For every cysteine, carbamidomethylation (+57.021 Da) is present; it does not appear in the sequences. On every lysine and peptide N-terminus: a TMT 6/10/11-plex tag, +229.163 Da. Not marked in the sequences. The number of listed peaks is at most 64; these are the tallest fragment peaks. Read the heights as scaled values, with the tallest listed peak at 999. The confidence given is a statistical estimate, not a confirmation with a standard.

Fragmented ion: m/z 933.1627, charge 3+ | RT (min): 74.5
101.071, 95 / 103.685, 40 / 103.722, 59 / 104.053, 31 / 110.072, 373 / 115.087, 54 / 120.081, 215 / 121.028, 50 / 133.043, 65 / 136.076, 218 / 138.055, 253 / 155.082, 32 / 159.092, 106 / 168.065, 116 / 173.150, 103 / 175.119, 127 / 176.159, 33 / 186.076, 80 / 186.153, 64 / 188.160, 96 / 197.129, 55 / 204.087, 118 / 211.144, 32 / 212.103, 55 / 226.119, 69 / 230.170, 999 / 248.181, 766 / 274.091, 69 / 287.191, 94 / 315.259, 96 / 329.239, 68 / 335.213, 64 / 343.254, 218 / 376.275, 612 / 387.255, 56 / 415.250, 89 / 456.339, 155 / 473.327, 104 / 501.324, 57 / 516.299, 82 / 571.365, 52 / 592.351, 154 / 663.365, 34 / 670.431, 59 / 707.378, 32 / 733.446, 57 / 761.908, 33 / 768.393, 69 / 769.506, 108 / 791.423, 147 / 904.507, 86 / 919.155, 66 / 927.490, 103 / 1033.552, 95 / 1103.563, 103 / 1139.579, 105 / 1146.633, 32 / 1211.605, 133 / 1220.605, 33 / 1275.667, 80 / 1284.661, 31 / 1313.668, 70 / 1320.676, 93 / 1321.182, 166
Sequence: GQTFQIELELNRPFSTDTDK
Assignment confidence: 0.99
Modifications: only the fixed ones | Formula: C118[13C]8H199N29[15N]2O40 | Calculated monoisotopic mass: 2796.4700 Da | Precursor mass error: -1.3 ppm | Matched intensity: 42% | Bond coverage: 13 of 19 | Protein: Protein-glutamine gamma-glutamyltransferase K (TGM1, A0A669CDL6) | Position in protein: 136-155
Ions assigned: {"cleaved tag": 230.170, "y1": 376.275, "imm(F)": 120.081, "y3": 592.351, "b5": 791.423, "b19++": 1211.605, "y8": 1139.579, "precursor-NH3+++": 927.490, "b17++": 1103.563, "b7": 1033.552, "imm(Q)": 101.071, "b1": 287.191, "b2": 415.250, "b6": 904.507, "b3": 516.299, "b9": 1275.667, "a2": 387.255, "b4": 663.365, "y11++": 761.908, "b8": 1146.633, "y4": 707.378}

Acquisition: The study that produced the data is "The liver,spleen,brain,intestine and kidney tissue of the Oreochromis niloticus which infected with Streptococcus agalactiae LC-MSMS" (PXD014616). Taxonomy: Oreochromis niloticus niloticus. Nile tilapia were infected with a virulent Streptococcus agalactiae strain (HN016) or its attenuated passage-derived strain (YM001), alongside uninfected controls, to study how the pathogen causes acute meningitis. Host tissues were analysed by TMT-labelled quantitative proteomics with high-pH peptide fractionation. Sample conditions: fraction: 10. Peptides were generated by digestion with trypsin. Instrument and fragmentation method: Q Exactive, HCD.